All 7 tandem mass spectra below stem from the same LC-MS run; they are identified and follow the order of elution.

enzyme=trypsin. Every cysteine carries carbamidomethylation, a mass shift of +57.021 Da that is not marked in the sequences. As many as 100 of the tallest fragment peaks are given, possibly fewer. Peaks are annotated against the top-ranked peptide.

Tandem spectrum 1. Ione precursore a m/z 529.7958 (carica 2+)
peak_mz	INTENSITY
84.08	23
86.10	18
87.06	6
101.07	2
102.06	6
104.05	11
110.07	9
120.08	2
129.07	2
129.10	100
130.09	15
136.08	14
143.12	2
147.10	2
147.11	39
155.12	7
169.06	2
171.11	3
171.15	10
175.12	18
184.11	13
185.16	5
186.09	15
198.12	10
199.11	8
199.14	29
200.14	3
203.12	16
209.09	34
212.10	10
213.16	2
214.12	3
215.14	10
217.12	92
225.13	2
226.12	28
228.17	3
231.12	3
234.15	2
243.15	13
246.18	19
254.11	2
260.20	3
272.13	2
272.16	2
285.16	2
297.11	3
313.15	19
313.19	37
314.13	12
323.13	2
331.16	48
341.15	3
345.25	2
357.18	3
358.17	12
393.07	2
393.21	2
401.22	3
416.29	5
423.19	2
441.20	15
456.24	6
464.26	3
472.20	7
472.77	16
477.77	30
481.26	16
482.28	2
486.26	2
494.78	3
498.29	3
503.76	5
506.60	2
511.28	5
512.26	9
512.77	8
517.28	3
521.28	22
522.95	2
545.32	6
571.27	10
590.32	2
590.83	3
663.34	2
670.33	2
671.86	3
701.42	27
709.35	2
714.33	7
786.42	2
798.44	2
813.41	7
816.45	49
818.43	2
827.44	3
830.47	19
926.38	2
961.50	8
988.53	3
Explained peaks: 84.08: immonium K-17, 87.06: a1, 102.06: immonium E, 129.10: y1-18, 130.09: y1-17, 147.11: y1, 225.13: b2-18, 226.12: b2-17, 228.17: y2-18, 243.15: b2, 246.18: y2, 272.13: int(DGV), 313.15: b6-18^2, 341.15: b3-17, 345.25: y3, 357.18: int(GVEA), 358.17: b3, 416.29: y4, 464.26: y9-17^2, 472.77: y9^2, 521.28: prec-17^2, 701.42: y7, 798.44: y8-18, 813.41: b8, 816.45: y8
Top candidate: NKDGVEAVVK 0.99

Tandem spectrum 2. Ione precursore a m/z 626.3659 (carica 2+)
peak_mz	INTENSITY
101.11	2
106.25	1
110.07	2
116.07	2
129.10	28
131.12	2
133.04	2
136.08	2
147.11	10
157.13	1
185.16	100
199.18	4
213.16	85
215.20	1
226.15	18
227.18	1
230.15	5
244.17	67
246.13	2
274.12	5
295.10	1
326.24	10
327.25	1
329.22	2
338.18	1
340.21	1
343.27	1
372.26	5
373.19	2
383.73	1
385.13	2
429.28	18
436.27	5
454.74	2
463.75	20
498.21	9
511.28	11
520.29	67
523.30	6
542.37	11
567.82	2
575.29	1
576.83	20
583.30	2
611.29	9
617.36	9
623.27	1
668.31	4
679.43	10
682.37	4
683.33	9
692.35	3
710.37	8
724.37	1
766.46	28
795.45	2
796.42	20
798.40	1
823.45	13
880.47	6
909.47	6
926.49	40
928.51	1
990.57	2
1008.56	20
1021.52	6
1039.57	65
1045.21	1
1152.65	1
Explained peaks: 101.11: immonium K, 110.07: immonium H, 129.10: y1-18, 133.04: immonium C(cam), 147.11: y1, 185.16: a2, 199.18: int(IL-28), 213.16: b2, 226.15: y2-18, 227.18: int(IL), 244.17: y2, 246.13: int(LC-28), 274.12: int(LC), 326.24: b3, 338.18: int(SHL), 340.21: y6^2, 372.26: y3, 383.73: y7^2, 385.13: int(CSH), 429.28: y4, 436.27: int(HLGK), 454.74: y8-18^2, 463.75: y8^2, 498.21: int(LCSH), 511.28: y9-18^2, 520.29: y9^2, 542.37: y5, 567.82: y10-18^2, 576.83: y10^2, 617.36: prec-18^2, 679.43: y6, 682.37: a6, 692.35: b6-18, 710.37: b6, 766.46: y7, 795.45: a7, 823.45: b7, 880.47: b8, 926.49: y8, 1008.56: b9, 1039.57: y9, 1152.65: y10
Top candidate: VILCSHLGKPK 0.99

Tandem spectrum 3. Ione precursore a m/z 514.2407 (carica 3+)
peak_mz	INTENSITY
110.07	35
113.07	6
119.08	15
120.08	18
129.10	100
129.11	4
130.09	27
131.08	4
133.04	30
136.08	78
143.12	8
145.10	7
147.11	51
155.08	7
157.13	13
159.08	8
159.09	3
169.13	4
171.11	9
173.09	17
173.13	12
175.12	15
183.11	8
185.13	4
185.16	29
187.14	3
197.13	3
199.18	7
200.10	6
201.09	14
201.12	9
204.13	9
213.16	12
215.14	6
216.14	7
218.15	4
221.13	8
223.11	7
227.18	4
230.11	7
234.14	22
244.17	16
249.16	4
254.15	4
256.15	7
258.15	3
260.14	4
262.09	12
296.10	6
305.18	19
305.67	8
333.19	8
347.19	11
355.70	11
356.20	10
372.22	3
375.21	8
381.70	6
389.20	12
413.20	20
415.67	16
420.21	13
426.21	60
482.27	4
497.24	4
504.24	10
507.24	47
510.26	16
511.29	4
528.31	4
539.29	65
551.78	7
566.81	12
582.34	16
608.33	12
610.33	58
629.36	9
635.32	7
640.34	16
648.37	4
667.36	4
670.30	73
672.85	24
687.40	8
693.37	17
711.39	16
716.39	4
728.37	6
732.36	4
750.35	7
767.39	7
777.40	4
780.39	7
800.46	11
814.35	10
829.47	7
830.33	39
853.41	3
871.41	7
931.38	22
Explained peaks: 129.10: y1-18, 129.11: a1, 130.09: y1-17, 131.08: int(AS-28), 133.04: immonium C(cam), 136.08: immonium Y, 145.10: int(AT-28), 147.11: y1, 155.08: int(PG), 157.13: int(IA-28), 159.08: int(AS), 173.09: int(AT), 185.13: int(IA), 216.14: y2-18, 234.14: y2, 262.09: int(TC), 305.18: y3, 305.67: b6^2, 347.19: b7-18^2, 415.67: y7^2, 420.21: y4, 426.21: b4, 507.24: y5, 539.29: b5, 582.34: a6, 610.33: b6, 670.30: y6, 693.37: b7-18, 830.33: y7, 853.41: b8-18, 871.41: b8, 931.38: y8
Top candidate: RPGDIATCYSDASK 0.99

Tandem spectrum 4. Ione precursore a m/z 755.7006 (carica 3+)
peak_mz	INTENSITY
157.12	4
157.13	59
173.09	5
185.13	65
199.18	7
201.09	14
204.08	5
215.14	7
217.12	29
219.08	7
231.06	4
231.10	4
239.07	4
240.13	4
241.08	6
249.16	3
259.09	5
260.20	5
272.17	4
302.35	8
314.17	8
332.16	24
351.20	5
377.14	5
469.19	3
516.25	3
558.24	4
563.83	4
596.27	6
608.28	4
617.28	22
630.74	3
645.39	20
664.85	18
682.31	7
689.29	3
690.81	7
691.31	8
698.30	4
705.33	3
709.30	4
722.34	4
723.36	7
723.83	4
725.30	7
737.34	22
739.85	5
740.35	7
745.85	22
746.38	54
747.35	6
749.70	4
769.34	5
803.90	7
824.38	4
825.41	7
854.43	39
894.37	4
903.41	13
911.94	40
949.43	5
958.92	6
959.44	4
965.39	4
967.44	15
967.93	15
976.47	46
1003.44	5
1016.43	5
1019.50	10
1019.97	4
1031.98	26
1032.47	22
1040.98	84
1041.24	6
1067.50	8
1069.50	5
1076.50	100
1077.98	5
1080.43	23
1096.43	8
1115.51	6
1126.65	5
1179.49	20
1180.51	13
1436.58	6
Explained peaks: 157.13: a2, 173.09: int(AE-28), 185.13: b2, 201.09: int(AE), 231.10: int(EE-28), 241.08: int(EE-18), 259.09: int(EE), 260.20: y2, 314.17: b3, 558.24: b5, 563.83: y9^2, 645.39: y5, 664.85: y11^2, 746.38: y12^2, 749.70: prec-18^3, 803.90: y13^2, 854.43: y14^2, 903.41: y15-17^2, 911.94: y15^2, 967.44: y16-18^2, 967.93: y16-17^2, 976.47: y16^2, 1003.44: b17^2, 1031.98: y17-18^2, 1032.47: y17-17^2, 1040.98: y17^2, 1067.50: y18-18^2, 1076.50: y18^2, 1126.65: y9
Top candidate: IAEEDTDYSDRPLDEQKIK 0.99

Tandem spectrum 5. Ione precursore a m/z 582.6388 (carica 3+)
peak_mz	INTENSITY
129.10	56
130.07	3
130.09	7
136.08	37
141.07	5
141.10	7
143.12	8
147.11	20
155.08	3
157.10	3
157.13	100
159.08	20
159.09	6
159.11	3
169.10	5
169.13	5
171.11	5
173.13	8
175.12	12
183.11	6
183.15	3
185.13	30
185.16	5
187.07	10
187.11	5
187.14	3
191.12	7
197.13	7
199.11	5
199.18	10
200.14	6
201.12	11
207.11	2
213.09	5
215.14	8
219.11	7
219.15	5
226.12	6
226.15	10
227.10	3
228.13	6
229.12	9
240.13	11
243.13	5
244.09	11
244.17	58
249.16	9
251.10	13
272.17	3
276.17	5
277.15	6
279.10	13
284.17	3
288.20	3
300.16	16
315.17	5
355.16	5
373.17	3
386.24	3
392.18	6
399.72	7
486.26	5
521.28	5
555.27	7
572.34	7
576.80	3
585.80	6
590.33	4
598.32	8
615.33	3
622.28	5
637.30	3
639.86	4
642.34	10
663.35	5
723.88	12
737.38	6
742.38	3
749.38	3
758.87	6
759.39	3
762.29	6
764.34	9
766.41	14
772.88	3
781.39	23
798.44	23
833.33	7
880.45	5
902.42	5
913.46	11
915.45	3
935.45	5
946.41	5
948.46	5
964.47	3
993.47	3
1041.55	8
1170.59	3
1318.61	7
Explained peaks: 129.10: y1-18, 130.09: y1-17, 136.08: immonium Y, 147.11: y1, 157.13: a2, 185.13: b2, 199.11: int(PE-28), 200.14: int(NI-28), 201.12: int(LD-28), 213.09: int(DP), 215.14: int(LE-28), 226.15: y2-18, 227.10: int(PE), 228.13: int(NI), 229.12: int(LD), 243.13: int(LE), 244.17: y2, 249.16: int(YL-28), 251.10: int(DY-28), 277.15: int(YL), 279.10: int(DY), 300.16: b3, 355.16: int(EKD-18), 373.17: int(EKD), 392.18: int(LDY), 399.72: y7^2, 486.26: int(LEKD), 521.28: y9^2, 555.27: int(PETNI), 572.34: y5, 576.80: y10-18^2, 585.80: y10^2, 642.34: y11^2, 723.88: y12^2, 772.88: y13-17^2, 781.39: y13^2, 798.44: y7, 913.46: y8, 948.46: b8, 1041.55: y9, 1170.59: y10
Top candidate: ALDYLEKDPETNIPK 0.99

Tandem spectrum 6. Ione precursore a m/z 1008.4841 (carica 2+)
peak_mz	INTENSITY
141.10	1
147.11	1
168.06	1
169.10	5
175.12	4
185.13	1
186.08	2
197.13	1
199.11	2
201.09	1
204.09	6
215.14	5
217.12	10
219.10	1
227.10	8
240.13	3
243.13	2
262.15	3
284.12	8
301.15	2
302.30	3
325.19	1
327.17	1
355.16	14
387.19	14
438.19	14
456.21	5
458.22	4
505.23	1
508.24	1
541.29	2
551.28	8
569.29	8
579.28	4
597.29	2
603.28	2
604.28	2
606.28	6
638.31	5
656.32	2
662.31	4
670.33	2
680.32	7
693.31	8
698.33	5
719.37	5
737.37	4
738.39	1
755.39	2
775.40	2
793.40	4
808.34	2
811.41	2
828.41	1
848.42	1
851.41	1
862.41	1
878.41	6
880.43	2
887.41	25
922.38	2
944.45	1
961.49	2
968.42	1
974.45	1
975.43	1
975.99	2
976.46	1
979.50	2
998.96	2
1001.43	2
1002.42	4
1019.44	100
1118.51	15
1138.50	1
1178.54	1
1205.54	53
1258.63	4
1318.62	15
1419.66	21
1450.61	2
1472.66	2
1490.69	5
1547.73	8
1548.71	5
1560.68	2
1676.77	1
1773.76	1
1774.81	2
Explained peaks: 175.12: y1, 197.13: int(VP), 199.11: int(PE-28), 215.14: a2, 227.10: int(PE), 243.13: b2, 262.15: y2, 284.12: int(PEG), 355.16: int(PEGA), 456.21: int(PEGAT), 505.23: y4, 508.24: b5-18, 569.29: a6, 579.28: b6-18, 597.29: b6, 603.28: y11^2, 606.28: y5, 670.33: a7, 680.32: b7-18, 693.31: y6, 698.33: b7, 793.40: b8-18, 808.34: y7, 811.41: b8, 878.41: y17-18^2, 880.43: b9-18, 887.41: y17^2, 922.38: y8, 979.50: b10-18, 1001.43: y9-18, 1002.42: y9-17, 1019.44: y9, 1118.51: y10, 1205.54: y11, 1318.62: y12, 1419.66: y13, 1490.69: y14, 1547.73: y15, 1676.77: y16
Top candidate: ELPEGATISVPNDSTNESR 0.99

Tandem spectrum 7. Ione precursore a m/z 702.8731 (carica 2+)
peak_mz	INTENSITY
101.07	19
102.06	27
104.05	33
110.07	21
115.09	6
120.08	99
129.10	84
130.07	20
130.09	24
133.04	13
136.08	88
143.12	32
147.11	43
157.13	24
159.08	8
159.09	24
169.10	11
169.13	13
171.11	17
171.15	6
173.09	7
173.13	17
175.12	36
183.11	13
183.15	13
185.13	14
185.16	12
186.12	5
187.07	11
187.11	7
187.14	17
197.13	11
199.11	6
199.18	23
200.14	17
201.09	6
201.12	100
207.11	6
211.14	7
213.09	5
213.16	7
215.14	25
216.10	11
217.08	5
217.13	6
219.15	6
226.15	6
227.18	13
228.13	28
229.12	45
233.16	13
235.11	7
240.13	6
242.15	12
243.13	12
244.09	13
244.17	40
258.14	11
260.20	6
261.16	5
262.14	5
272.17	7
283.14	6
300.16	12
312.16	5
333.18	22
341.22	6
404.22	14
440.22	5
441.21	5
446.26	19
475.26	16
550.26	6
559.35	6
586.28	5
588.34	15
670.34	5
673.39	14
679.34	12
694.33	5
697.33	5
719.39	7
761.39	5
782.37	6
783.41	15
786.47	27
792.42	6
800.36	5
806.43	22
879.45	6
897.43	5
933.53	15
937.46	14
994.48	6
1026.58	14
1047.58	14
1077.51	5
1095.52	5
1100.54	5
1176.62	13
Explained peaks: 102.06: immonium E, 120.08: immonium F, 129.10: y1-18, 130.09: y1-17, 147.11: y1, 201.12: a2, 229.12: b2, 262.14: y2, 300.16: int(IAD), 333.18: y3, 341.22: int(LNI), 446.26: y4, 559.35: y5, 673.39: y6, 786.47: y7, 933.53: y8, 1047.58: y9, 1176.62: y10
Top candidate: DLENFLNIIADK 0.99